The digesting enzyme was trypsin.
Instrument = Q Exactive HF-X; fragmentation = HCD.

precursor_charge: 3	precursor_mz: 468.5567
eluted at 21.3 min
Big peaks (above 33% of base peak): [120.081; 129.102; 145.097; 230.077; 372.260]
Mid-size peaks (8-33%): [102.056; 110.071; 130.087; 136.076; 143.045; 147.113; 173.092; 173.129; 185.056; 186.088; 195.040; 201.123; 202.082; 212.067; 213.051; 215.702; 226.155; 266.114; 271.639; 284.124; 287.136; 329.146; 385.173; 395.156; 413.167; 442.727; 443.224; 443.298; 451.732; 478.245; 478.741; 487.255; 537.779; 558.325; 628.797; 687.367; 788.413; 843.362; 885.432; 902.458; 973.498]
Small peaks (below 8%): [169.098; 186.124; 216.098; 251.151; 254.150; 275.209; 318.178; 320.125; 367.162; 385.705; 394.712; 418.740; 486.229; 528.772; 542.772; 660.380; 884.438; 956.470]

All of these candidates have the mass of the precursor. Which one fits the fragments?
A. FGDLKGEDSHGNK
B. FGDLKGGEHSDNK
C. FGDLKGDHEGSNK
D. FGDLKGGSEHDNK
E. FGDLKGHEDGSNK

The answer is A, FGDLKGEDSHGNK.

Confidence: almost certain
Interpreted peaks:
imm F	120.081
y1-H2O	129.102
y1	147.113
y12++	628.797
y8	843.362
imm H	110.071
y1-NH3	130.087
y5++	271.639
y6++	329.146
imm E	102.056
y9++	486.229
y10++	542.772
b3	320.125
y3	318.178